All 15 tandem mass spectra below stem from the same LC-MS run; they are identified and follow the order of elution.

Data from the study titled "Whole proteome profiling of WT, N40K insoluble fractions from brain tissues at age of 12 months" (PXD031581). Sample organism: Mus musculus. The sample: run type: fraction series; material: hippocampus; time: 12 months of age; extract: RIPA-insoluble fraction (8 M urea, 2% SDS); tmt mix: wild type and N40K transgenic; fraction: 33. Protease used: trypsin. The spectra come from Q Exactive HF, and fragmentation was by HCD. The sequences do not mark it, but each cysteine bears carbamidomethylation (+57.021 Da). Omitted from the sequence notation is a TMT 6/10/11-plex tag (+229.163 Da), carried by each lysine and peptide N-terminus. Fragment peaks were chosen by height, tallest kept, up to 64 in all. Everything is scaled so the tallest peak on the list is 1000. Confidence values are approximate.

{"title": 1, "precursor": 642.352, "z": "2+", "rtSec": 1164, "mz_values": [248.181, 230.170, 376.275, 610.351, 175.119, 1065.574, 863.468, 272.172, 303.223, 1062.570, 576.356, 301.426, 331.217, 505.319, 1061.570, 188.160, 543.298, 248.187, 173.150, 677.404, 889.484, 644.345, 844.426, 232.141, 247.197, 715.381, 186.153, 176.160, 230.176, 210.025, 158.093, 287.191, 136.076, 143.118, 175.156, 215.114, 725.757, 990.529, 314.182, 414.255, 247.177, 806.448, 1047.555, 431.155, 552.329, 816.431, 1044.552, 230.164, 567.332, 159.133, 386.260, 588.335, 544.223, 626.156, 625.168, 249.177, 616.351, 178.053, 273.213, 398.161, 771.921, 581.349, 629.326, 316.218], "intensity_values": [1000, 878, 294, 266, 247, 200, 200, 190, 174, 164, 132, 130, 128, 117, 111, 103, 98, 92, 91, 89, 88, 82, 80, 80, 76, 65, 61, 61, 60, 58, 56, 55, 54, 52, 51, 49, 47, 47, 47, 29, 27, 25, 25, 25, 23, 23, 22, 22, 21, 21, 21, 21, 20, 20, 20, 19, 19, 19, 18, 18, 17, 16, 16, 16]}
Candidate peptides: {"TM(+15.99)ETAEK": "90%"}
Elemental formula: C48[13C]8H96N10[15N]2O19S; Cleavages seen: 6 of 6
Fragment assignments: 230.170 is whole tag, 303.223 is a1, 331.217 is b1, 376.275 is y1, 414.255 is b2-CH4SO, 505.319 is y2, 543.298 is b3-CH4SO, 576.356 is y3, 610.351 is precursor-CH4SO++, 644.345 is b4-CH4SO, 677.404 is y4, 715.381 is b5-CH4SO, 806.448 is y5, 844.426 is b6-CH4SO, 889.484 is y6-CH4SO

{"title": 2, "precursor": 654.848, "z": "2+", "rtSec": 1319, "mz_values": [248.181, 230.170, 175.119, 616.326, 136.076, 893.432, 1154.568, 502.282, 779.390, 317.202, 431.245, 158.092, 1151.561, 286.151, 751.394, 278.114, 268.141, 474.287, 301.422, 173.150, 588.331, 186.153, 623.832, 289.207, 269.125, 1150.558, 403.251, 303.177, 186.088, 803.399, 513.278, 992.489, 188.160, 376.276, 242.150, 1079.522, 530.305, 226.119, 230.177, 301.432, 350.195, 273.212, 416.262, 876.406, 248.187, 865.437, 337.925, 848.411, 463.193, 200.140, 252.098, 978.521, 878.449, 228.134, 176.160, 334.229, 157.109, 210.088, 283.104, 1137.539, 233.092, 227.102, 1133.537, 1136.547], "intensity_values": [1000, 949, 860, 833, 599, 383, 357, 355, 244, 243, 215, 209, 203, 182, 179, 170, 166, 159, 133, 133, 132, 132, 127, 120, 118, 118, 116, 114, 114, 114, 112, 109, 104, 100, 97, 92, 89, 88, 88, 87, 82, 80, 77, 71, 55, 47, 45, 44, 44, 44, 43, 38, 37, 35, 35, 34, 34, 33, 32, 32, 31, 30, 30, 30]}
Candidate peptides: {"SNANYNLQR": "99%"}
Elemental formula: C52[13C]4H90N17[15N]O18; Cleavages seen: 8 of 8
Fragment assignments: 136.076 is immonium Y, 157.109 is y1-H2O, 158.092 is y1-NH3, 175.119 is y1, 186.088 is internal NA, 200.140 is internal NL-CO, 228.134 is internal NL, 230.170 is whole tag, 242.150 is internal LQ, 278.114 is internal NY, 286.151 is y2-NH3, 289.207 is a1, 303.177 is y2, 317.202 is b1, 403.251 is a2, 416.262 is y3, 431.245 is b2, 463.193 is internal NANY, 474.287 is a3, 502.282 is b3, 513.278 is y4-NH3, 530.305 is y4, 588.331 is a4, 616.326 is b4, 751.394 is a5, 779.390 is b5, 865.437 is a6, 876.406 is b6-NH3, 878.449 is y7, 893.432 is b6, 992.489 is y8

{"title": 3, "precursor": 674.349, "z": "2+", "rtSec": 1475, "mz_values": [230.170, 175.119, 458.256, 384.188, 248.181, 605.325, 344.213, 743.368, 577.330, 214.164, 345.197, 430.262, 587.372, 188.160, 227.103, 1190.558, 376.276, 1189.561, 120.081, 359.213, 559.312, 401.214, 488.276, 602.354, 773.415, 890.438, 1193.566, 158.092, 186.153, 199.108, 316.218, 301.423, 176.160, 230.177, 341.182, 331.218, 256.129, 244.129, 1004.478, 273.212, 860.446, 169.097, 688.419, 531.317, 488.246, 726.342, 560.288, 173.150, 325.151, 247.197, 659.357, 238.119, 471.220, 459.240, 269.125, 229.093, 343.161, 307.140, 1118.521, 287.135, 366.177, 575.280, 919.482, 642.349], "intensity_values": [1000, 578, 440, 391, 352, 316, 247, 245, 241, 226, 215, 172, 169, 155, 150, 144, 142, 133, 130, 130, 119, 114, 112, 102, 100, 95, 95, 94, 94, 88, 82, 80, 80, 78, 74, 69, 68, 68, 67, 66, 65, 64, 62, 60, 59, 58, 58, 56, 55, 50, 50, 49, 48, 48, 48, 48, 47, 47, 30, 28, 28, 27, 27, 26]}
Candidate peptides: {"NNFPASSPER": "99%"}
Elemental formula: C55[13C]4H91N16[15N]O19; Cleavages seen: 7 of 9
Fragment assignments: 120.081 is immonium F, 158.092 is y1-NH3, 169.097 is internal PA, 175.119 is y1, 199.108 is internal PE-CO, 227.103 is internal PE, 230.170 is whole tag, 238.119 is internal PAS-H2O, 256.129 is internal PAS, 287.135 is y2-NH3, 316.218 is a1, 343.161 is internal PASS, 344.213 is b1, 384.188 is y3-NH3, 401.214 is y3, 430.262 is a2, 458.256 is b2, 471.220 is y4-NH3, 488.246 is y4, 575.280 is y5, 577.330 is a3, 605.325 is b3, 726.342 is y7-NH3, 743.368 is y7, 773.415 is b5, 860.446 is b6, 890.438 is y8, 1004.478 is y9

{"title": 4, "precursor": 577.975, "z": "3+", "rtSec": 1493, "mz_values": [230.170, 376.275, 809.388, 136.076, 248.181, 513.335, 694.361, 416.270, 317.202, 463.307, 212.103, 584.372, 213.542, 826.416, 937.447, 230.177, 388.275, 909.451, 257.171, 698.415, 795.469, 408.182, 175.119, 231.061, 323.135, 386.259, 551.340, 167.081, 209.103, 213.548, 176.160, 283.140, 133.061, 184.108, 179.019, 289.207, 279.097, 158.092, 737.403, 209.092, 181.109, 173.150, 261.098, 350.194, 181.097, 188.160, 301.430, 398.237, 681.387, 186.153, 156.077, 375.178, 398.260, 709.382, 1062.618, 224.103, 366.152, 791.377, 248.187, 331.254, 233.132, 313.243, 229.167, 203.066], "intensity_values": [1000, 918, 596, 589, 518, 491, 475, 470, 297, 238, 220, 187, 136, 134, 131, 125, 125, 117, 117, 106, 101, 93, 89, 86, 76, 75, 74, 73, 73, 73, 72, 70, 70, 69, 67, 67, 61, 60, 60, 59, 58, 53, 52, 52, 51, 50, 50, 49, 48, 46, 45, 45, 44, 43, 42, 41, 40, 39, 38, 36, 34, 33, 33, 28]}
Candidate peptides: {"SVYDDQPNAHK": "99%"}
Elemental formula: C70[13C]8H120N18[15N]2O24; Cleavages seen: 9 of 10
Fragment assignments: 136.076 is immonium Y, 181.109 is internal AH-CO, 184.108 is internal PN-CO, 203.066 is internal DD-CO, 209.103 is internal AH, 212.103 is internal PN, 230.170 is whole tag, 231.061 is internal DD, 257.171 is y2++, 279.097 is internal YD, 283.140 is internal PNA, 289.207 is a1, 317.202 is b1, 376.275 is y1, 388.275 is a2, 398.237 is y5++, 398.260 is b2-H2O, 416.270 is b2, 513.335 is y2, 551.340 is a3, 584.372 is y3, 681.387 is y4-NH3, 694.361 is b4, 698.415 is y4, 791.377 is b5-H2O, 795.469 is y5, 809.388 is b5, 909.451 is a6, 937.447 is b6

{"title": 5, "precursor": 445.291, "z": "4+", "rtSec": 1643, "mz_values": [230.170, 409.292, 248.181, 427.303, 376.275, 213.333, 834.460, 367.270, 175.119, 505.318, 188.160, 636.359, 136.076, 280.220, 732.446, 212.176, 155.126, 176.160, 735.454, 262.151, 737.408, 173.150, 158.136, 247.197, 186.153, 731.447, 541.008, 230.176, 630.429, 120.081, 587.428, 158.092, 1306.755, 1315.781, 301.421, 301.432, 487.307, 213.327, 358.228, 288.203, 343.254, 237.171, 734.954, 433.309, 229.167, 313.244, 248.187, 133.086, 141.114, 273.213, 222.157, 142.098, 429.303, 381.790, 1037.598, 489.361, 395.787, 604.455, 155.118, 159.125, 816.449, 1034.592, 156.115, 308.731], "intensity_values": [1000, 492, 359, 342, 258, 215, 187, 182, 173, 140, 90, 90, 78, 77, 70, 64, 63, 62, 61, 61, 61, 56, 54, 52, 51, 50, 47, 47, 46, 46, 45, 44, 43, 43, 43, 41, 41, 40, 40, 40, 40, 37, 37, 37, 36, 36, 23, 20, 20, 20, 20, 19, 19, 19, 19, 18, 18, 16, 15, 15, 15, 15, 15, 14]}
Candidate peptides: {"KKPTMEK": "99%"}
Elemental formula: C69[13C]16H148N14[15N]4O19S; Cleavages seen: 6 of 6
Fragment assignments: 230.170 is whole tag, 376.275 is y1, 487.307 is y2-H2O, 505.318 is y2, 587.428 is b1, 636.359 is y3, 737.408 is y4, 816.449 is y5-H2O, 834.460 is y5

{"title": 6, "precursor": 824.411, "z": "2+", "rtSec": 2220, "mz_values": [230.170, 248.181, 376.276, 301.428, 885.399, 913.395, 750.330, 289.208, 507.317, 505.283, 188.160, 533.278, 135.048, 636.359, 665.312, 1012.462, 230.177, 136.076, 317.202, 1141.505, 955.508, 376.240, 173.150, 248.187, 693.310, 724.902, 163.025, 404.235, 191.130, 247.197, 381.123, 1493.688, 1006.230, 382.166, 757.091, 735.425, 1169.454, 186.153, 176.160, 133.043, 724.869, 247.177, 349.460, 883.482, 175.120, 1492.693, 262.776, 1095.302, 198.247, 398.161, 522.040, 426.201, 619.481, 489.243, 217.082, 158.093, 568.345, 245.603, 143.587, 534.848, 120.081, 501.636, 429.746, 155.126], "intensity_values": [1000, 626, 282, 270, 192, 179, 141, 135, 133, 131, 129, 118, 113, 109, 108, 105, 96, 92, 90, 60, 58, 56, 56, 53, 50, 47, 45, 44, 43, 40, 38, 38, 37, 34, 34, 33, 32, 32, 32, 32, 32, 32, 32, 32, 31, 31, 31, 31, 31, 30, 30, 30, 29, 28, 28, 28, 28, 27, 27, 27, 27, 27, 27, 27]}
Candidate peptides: {"SSECGYVEMK": "99%"}
Elemental formula: C64[13C]8H116N14[15N]2O23S2; Cleavages seen: 9 of 9
Fragment assignments: 133.043 is immonium C(cam), 136.076 is immonium Y, 230.170 is whole tag, 289.208 is a1, 317.202 is b1, 376.240 is a2, 376.276 is y1, 381.123 is internal CGY, 404.235 is b2, 505.283 is a3, 507.317 is y2, 533.278 is b3, 636.359 is y3, 665.312 is a4, 693.310 is b4, 735.425 is y4, 750.330 is b5, 885.399 is a6, 913.395 is b6, 955.508 is y6, 1012.462 is b7, 1141.505 is b8

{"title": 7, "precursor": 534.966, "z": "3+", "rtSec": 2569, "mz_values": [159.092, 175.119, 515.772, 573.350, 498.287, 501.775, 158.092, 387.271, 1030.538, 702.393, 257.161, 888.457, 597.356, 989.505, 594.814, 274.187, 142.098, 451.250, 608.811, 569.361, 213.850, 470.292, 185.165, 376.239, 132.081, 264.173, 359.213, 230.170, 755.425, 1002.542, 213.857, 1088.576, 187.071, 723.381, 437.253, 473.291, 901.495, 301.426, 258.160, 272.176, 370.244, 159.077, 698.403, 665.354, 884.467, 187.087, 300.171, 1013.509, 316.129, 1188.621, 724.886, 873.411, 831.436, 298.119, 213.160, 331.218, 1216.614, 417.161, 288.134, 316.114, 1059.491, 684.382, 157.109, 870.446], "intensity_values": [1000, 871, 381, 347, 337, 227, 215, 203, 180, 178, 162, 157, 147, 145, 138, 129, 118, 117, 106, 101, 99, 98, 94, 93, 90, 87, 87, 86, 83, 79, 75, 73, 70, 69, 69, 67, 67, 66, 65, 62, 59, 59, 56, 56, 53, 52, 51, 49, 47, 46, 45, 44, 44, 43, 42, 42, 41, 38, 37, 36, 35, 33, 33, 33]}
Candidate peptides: {"ERVTGEEWLVR": "99%"}
Elemental formula: C68[13C]4H116N19[15N]O21; Cleavages seen: 10 of 10
Fragment assignments: 157.109 is y1-H2O, 158.092 is y1-NH3, 159.077 is internal TG, 159.092 is immonium W, 175.119 is y1, 185.165 is internal LV-CO, 187.071 is internal GE, 213.160 is internal LV, 230.170 is whole tag, 257.161 is y2-NH3, 258.160 is b2++, 272.176 is internal WL-CO, 274.187 is y2, 288.134 is internal EW-CO, 298.119 is internal EW-H2O, 300.171 is internal WL, 316.114 is internal GEE, 316.129 is internal EW, 331.218 is a1, 359.213 is b1, 370.244 is y3-NH3, 387.271 is y3, 417.161 is internal TGEE, 451.250 is b6++, 498.287 is b2-NH3, 515.772 is b7++, 573.350 is y4, 597.356 is b3-NH3, 608.811 is b8++, 665.354 is b9++, 684.382 is y5-H2O, 698.403 is b4-NH3, 702.393 is y5, 755.425 is b5-NH3, 831.436 is y6, 870.446 is y7-H2O, 884.467 is b6-NH3, 888.457 is y7, 901.495 is b6, 989.505 is y8, 1002.542 is a7, 1013.509 is b7-NH3, 1030.538 is b7, 1088.576 is y9, 1188.621 is a8, 1216.614 is b8

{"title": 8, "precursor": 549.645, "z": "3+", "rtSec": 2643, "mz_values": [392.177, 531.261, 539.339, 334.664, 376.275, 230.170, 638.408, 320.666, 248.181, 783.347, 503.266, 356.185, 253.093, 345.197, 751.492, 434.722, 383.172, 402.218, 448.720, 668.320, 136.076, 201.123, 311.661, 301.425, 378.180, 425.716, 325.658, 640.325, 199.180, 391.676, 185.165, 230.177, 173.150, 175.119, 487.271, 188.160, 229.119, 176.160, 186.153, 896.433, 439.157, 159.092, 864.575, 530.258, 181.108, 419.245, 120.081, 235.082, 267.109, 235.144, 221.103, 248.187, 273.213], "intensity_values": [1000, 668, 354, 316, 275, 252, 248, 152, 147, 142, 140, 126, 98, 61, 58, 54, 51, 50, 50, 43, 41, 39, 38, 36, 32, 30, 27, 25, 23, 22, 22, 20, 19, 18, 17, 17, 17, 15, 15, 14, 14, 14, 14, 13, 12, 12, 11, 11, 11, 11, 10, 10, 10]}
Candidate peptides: {"DGEHDLIVYK": "99%"}
Elemental formula: C69[13C]8H121N15[15N]2O22; Cleavages seen: 9 of 9
Fragment assignments: 136.076 is immonium Y, 201.123 is internal DL-CO, 229.119 is internal DL, 230.170 is whole tag, 253.093 is internal HD, 267.109 is internal EH, 325.658 is b4-H2O++, 334.664 is b4++, 345.197 is b1, 376.275 is y1, 383.172 is b5-H2O++, 392.177 is b5++, 402.218 is b2, 439.157 is internal GEHD, 448.720 is b6++, 503.266 is a3, 531.261 is b3, 539.339 is y2, 638.408 is y3, 640.325 is a4, 668.320 is b4, 751.492 is y4, 783.347 is b5, 864.575 is y5, 896.433 is b6

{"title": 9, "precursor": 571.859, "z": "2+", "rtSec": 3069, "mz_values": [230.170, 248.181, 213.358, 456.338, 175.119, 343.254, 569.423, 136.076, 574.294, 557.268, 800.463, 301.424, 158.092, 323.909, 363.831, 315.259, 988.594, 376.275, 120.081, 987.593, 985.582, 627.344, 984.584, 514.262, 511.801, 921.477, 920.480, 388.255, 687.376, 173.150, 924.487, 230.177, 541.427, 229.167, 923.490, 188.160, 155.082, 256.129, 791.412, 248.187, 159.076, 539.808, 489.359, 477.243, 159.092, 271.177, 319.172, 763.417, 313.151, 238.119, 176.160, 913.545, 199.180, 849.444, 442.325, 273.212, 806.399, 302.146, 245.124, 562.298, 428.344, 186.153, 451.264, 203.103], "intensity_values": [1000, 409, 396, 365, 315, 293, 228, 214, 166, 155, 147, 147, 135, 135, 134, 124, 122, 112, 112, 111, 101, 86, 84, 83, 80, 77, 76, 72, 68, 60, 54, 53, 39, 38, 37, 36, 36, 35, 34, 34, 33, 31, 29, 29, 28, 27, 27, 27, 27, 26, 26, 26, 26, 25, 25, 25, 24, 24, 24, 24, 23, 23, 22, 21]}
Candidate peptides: {"LLLPGTGSR": "99%"}
Elemental formula: C48[13C]4H92N13[15N]O14; Cleavages seen: 6 of 8
Fragment assignments: 158.092 is y1-NH3, 175.119 is y1, 230.170 is whole tag, 238.119 is internal PGT-H2O, 245.124 is y2-NH3, 256.129 is internal PGT, 302.146 is y3-NH3, 313.151 is internal PGTG, 315.259 is a1, 319.172 is y3, 343.254 is b1, 428.344 is a2, 456.338 is b2, 477.243 is y5, 541.427 is a3, 557.268 is y6-NH3, 569.423 is b3, 574.294 is y6, 687.376 is y7, 800.463 is y8

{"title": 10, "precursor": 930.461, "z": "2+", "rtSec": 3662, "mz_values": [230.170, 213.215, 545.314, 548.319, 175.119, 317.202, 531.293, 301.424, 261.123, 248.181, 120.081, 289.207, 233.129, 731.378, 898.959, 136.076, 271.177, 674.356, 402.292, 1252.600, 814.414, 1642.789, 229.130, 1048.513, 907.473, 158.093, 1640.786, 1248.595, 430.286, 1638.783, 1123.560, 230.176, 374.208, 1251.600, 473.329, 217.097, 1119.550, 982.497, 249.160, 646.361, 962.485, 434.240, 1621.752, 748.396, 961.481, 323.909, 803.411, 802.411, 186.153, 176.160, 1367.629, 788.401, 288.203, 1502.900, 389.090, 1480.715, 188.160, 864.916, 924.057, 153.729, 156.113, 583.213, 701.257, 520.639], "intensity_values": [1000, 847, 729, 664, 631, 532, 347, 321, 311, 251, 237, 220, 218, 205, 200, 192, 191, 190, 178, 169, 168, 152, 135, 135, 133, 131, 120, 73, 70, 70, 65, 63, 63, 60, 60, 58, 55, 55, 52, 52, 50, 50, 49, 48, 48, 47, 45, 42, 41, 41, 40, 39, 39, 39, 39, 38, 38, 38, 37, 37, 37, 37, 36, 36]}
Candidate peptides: {"SIDEGM(+15.99)FSAEPYLR": "99%"}
Elemental formula: C79[13C]4H127N18[15N]O27S; Cleavages seen: 10 of 13
Fragment assignments: 120.081 is immonium F, 136.076 is immonium Y, 158.093 is y1-NH3, 175.119 is y1, 230.170 is whole tag, 233.129 is internal PY-CO, 261.123 is internal PY, 271.177 is y2-NH3, 288.203 is y2, 289.207 is a1, 317.202 is b1, 374.208 is internal PYL, 402.292 is a2, 430.286 is b2, 434.240 is y3-NH3, 531.293 is y4-NH3, 545.314 is b3, 548.319 is y4, 646.361 is a4, 674.356 is b4, 731.378 is b5, 748.396 is y6, 814.414 is b6-CH4SO, 961.481 is b7-CH4SO, 962.485 is b7-CH4SO M+1, 982.497 is y8, 1048.513 is b8-CH4SO, 1119.550 is b9-CH4SO, 1248.595 is b10-CH4SO, 1251.600 is y11-CH4SO

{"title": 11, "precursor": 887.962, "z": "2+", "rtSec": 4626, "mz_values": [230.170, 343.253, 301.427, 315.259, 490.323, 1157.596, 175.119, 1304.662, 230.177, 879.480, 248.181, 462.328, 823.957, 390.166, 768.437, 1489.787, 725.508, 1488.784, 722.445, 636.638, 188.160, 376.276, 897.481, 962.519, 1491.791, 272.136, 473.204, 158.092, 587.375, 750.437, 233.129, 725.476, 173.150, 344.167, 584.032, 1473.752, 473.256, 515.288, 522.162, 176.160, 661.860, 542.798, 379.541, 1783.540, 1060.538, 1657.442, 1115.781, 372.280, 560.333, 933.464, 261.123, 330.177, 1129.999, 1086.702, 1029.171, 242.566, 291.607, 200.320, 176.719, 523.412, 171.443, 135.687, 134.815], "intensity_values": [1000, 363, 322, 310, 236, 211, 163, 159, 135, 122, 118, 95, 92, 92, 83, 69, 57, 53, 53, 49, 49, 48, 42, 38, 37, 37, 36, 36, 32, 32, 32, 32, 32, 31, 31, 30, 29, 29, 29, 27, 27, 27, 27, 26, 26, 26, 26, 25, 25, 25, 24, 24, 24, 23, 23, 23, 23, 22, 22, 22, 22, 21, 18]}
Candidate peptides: {"IFPYEM(+15.99)LM(+15.99)VTNR": "99%"}
Elemental formula: C77[13C]4H128N17[15N]O22S2; Cleavages seen: 6 of 11
Fragment assignments: 158.092 is y1-NH3, 175.119 is y1, 230.170 is whole tag, 272.136 is y2-NH3, 315.259 is a1, 343.253 is b1, 390.166 is internal PYE, 462.328 is a2, 490.323 is b2, 587.375 is b3, 722.445 is a4, 750.437 is b4, 879.480 is b5, 962.519 is b6-CH4SO

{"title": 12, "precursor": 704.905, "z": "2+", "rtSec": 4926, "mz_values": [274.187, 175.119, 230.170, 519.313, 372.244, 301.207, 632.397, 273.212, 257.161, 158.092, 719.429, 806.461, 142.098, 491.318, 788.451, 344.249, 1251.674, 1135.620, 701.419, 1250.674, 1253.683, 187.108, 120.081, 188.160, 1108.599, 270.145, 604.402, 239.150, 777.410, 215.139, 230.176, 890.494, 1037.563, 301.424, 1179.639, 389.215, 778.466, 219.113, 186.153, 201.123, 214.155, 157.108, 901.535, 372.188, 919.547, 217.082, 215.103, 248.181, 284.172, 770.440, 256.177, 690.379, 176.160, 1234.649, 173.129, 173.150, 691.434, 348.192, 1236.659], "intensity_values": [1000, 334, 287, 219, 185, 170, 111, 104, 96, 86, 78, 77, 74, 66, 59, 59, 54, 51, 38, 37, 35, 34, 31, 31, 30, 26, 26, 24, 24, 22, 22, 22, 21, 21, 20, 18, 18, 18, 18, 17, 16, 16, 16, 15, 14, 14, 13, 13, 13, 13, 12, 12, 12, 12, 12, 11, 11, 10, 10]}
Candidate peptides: {"AAFLSSLTDVR": "99%"}
Elemental formula: C60[13C]4H106N15[15N]O19; Cleavages seen: 10 of 10
Fragment assignments: 120.081 is immonium F, 157.108 is y1-H2O, 158.092 is y1-NH3, 173.129 is internal LS-CO, 175.119 is y1, 187.108 is internal DV-CO, 201.123 is internal LS, 215.103 is internal DV, 215.139 is internal LT, 217.082 is internal TD, 219.113 is internal AF, 230.170 is whole tag, 256.177 is y2-H2O, 257.161 is y2-NH3, 273.212 is a1, 274.187 is y2, 301.207 is b1, 344.249 is a2, 348.192 is internal FLS, 372.188 is y3-NH3, 372.244 is b2, 389.215 is y3, 491.318 is a3, 519.313 is b3, 604.402 is a4, 632.397 is b4, 690.379 is y6, 691.434 is a5, 701.419 is b5-H2O, 719.429 is b5, 777.410 is y7, 778.466 is a6, 788.451 is b6-H2O, 806.461 is b6, 890.494 is y8, 901.535 is b7-H2O, 919.547 is b7, 1037.563 is y9, 1108.599 is y10, 1135.620 is b9

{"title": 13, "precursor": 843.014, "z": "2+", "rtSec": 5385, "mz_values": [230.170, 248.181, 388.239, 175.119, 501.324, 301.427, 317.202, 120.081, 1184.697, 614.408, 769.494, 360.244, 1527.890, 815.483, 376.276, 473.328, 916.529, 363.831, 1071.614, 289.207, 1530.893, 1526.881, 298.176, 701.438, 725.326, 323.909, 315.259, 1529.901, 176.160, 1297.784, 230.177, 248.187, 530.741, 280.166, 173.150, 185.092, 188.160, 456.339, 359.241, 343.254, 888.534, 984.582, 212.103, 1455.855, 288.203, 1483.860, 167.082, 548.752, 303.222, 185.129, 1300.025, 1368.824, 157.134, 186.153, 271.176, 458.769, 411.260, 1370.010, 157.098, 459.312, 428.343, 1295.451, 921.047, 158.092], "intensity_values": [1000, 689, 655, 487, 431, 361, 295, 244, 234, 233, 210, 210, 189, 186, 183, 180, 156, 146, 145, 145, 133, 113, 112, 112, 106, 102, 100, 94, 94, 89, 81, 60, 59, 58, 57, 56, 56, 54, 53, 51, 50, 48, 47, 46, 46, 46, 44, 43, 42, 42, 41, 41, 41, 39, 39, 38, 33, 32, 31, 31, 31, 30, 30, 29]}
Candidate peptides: {"SAILSNTPSLLALR": "99%"}
Elemental formula: C72[13C]4H134N19[15N]O22; Cleavages seen: 10 of 13
Fragment assignments: 157.098 is internal PS-CO, 157.134 is internal AI-CO, 158.092 is y1-NH3, 167.082 is internal PS-H2O, 175.119 is y1, 185.092 is internal PS, 185.129 is internal AI, 230.170 is whole tag, 271.176 is y2-NH3, 280.166 is internal PSL-H2O, 288.203 is y2, 289.207 is a1, 298.176 is internal PSL, 317.202 is b1, 359.241 is y3, 360.244 is a2, 388.239 is b2, 411.260 is internal PSLL, 473.328 is a3, 501.324 is b3, 614.408 is b4, 701.438 is b5, 769.494 is y7, 815.483 is b6, 888.534 is a7, 916.529 is b7, 984.582 is y9, 1071.614 is y10, 1184.697 is y11, 1297.784 is y12, 1368.824 is y13

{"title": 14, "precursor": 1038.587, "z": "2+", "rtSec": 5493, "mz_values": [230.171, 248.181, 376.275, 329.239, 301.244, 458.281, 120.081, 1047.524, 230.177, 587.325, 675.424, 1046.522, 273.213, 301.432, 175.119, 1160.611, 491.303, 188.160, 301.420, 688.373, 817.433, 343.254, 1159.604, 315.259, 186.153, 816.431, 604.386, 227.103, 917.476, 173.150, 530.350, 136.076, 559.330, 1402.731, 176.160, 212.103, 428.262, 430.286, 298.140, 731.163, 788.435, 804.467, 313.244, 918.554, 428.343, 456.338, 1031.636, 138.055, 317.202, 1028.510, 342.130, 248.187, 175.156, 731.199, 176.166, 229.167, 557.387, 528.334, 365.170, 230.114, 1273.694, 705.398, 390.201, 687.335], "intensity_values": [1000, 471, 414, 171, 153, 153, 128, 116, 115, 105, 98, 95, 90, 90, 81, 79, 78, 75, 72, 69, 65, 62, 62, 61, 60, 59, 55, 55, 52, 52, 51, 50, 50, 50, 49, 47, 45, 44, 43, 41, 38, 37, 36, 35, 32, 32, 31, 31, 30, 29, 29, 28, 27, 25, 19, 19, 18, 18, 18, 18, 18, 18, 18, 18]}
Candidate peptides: {"VEETQTELLEALDK": "90%"}
Elemental formula: C85[13C]8H156N18[15N]2O32; Cleavages seen: 13 of 13
Fragment assignments: 230.171 is whole tag, 301.244 is a1, 329.239 is b1, 376.275 is y1, 430.286 is a2, 458.281 is b2, 491.303 is y2, 559.330 is a3, 587.325 is b3, 604.386 is y3, 675.424 is y4, 688.373 is b4, 788.435 is a5, 804.467 is y5, 816.431 is b5, 917.476 is b6, 1028.510 is b7-H2O, 1046.522 is b7, 1047.524 is b7 M+1, 1159.604 is b8, 1160.611 is b8 M+1

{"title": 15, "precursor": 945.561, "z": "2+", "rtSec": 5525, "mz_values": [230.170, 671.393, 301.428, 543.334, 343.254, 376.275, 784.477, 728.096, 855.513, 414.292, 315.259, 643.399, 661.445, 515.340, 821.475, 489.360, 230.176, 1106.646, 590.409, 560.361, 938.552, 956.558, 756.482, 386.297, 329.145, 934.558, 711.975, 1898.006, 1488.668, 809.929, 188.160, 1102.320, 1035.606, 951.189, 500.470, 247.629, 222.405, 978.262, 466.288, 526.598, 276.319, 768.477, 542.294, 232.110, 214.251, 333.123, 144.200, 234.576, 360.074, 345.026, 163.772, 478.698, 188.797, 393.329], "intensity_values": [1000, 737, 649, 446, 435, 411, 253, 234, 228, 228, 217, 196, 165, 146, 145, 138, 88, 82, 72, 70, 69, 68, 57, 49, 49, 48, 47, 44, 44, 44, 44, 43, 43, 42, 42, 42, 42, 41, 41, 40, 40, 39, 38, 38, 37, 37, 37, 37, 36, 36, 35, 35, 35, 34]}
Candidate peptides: {"LAEQIATLCATLK": "99%"}
Elemental formula: C78[13C]8H150N18[15N]2O24S; Cleavages seen: 12 of 12
Fragment assignments: 230.170 is whole tag, 315.259 is a1, 329.145 is internal AEQ, 333.123 is internal CAT, 343.254 is b1, 376.275 is y1, 386.297 is a2, 414.292 is b2, 489.360 is y2, 515.340 is a3, 543.334 is b3, 590.409 is y3, 643.399 is a4, 661.445 is y4, 671.393 is b4, 756.482 is a5, 784.477 is b5, 821.475 is y5, 855.513 is b6, 934.558 is y6, 938.552 is b7-H2O, 956.558 is b7, 1035.606 is y7, 1106.646 is y8